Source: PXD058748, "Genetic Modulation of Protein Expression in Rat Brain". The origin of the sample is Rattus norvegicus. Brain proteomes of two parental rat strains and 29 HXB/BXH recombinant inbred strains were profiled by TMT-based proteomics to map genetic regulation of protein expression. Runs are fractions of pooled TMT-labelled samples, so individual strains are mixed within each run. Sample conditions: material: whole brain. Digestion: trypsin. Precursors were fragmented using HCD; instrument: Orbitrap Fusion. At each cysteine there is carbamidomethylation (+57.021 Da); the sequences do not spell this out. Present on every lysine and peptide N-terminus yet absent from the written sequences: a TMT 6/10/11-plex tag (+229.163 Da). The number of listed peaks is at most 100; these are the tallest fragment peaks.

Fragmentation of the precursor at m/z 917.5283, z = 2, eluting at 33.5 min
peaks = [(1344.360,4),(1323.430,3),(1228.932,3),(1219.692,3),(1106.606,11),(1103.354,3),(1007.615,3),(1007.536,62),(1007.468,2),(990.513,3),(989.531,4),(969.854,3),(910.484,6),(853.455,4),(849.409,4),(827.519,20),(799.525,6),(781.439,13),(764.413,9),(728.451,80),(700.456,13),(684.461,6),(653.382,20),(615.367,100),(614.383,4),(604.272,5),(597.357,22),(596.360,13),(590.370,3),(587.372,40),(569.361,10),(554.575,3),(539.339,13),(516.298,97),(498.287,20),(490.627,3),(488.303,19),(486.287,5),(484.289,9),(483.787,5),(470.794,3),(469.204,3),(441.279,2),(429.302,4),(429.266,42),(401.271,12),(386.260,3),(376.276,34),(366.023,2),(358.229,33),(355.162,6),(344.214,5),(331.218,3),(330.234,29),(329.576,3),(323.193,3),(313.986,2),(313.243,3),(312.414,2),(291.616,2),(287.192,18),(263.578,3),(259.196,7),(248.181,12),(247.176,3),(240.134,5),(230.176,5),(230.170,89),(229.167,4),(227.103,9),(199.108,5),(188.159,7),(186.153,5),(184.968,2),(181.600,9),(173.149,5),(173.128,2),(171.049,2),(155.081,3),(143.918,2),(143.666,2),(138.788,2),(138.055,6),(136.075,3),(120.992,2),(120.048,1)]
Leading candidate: GAASVLVPEQGGYK (firm)
Formula: C77[13C]8H138N18[15N]2O24 | Precursor mass error: +1.0 ppm | Share of listed intensity explained: 81% | Backbone bonds with an ion: 13 of 13 | Source protein: TNF receptor-associated factor (Traf3, A0A0G2K7X2) | Species: Rattus norvegicus | Observed mass: 1833.042 Da | Order taken from the database: none
Marked peaks:
mz,ion
136.075,imm. Y
199.108,internal-PE-CO
227.103,internal-PE
230.170,cleaved tag
259.196,a1
287.192,b1
330.234,a2
355.162,internal-PEQ
358.229,b2
376.276,y1
401.271,a3
429.266,b3
469.204,internal-PEQGG
488.303,a4
498.287,b4-H2O
516.298,b4
539.339,y2
587.372,a5
596.360,y3
597.357,b5-H2O
615.367,b5
653.382,y4
700.456,a6
728.451,b6
764.413,y5-NH3
781.439,y5
799.525,a7
827.519,b7
910.484,y6
989.531,y7-H2O
990.513,y7-NH3
1007.536,y7
1106.606,y8
1219.692,y9